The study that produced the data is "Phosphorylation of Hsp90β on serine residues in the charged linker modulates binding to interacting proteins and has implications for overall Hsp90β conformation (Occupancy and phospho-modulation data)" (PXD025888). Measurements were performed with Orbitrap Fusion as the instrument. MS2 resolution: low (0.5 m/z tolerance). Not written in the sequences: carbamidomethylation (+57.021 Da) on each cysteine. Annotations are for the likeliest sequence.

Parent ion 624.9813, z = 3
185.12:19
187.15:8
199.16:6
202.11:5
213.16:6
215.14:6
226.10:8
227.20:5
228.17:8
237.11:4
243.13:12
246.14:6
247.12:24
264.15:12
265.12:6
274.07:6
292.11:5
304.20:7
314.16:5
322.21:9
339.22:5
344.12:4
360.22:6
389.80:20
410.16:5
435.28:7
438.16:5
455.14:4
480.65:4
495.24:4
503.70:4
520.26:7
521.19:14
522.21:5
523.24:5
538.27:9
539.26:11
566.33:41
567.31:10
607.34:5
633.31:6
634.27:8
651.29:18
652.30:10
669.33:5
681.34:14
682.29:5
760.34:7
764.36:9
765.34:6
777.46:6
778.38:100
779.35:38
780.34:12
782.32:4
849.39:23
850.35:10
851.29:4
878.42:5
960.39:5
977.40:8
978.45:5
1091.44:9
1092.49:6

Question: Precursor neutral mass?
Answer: Multiplying (m/z − 1.00728) by 3 gives a neutral mass of 1871.922 Da.

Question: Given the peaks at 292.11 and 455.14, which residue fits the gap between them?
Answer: Taking the difference yields 163.03, in agreement with tyrosine (Y), residue mass 163.06.

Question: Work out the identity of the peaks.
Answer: 185.12 (y1), 322.21 (y2), 435.28 (y3), 566.33 (y4), 681.34 (y5), 778.38 (y6), 389.80 (y6^2), 849.39 (y7), 977.40 (y8), 1091.44 (y9), 292.11 (b2), 455.14 (b3), 228.17 (b3^2), 669.33 (b5), 304.20 (y2-H2O), 760.34 (y6-H2O), 274.07 (b2-H2O), 438.16 (b3-NH3), 538.27 (b4-H2O), 651.29 (b5-H2O), 764.36 (b6-H2O), 878.42 (b7-H2O), 503.70 (b8-H2O^2), 264.15 (a2), 539.26 (b9-H2O^2 or b4-NH3), 567.31 (y4+i), 682.29 (y5+i), 779.35 (y6+i), 850.35 (y7+i), 978.45 (y8+i), 1092.49 (y9+i)

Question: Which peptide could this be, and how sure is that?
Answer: QYYTLLNQAPDMLHR(+10) (confidence 0.99)

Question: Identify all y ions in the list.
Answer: y1, y2, y3, y4, y5, y6, y7, y8 and y9.

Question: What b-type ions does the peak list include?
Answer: b2, b3 and b5.

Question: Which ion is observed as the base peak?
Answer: The ion at m/z 778.38 is y6, corresponding to the last 6 residues (PDMLHR), charge 1+.

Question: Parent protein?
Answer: Ras GTPase-activating protein-binding protein 1 (G3BP1, Q13283), residues 18 to 32.